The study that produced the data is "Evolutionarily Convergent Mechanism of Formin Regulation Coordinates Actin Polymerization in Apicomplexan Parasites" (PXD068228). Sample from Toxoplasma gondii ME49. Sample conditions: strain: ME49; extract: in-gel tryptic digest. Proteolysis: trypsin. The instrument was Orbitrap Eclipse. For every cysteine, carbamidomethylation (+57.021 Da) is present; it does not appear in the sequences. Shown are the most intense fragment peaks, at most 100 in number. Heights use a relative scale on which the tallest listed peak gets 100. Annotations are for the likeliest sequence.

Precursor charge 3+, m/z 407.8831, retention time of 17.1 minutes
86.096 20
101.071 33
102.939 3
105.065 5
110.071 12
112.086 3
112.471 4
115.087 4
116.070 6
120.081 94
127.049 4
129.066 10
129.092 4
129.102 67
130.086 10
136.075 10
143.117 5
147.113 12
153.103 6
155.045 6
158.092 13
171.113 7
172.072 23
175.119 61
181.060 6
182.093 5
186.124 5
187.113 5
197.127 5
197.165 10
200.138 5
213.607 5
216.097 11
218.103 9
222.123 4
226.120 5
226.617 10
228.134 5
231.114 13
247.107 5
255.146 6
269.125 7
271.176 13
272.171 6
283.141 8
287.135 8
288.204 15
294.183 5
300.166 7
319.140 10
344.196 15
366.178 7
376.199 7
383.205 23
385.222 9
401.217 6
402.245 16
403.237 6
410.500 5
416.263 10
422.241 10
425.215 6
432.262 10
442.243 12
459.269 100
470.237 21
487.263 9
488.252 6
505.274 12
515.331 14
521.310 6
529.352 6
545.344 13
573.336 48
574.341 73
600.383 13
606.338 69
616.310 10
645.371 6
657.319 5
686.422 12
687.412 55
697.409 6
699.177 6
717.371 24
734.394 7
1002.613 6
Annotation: 175.119 is y1 +R; 288.204 is y2 +L; 402.245 is y3 +N; 459.269 is y4 +G; 606.338 is y5 +F; 734.394 is y6 +Q; 186.124 is b2 +KG; 300.166 is b3 +N; 401.217 is b4 +T; 488.252 is b5 +S; 616.310 is b6 +Q; 158.092 is y1-NH3; 271.176 is y2-NH3; 385.222 is y3-NH3; 442.243 is y4-NH3; 717.371 is y6-NH3; 283.141 is b3-NH3; 383.205 is b4-H2O; 470.237 is b5-H2O; 272.171 is a3; 172.072 is GN internal; 200.138 is NL-CO internal; 216.097 is NT internal; 228.134 is NL internal; 319.140 is FGN internal; 86.096 is immonium L/I; 101.071 is immonium Q; 112.086 is immonium R-NH3; 120.081 is immonium F
Plausible peptides:
* KGNTSQFGNLR, 0.99
Modified residues: none
Elemental formula: C51H84N18O17
Monoisotopic mass: 1220.6262 Da
Precursor error: +1.1 ppm
Neutral mass: 1220.627 Da
Residues the ladder does not order: K1-G2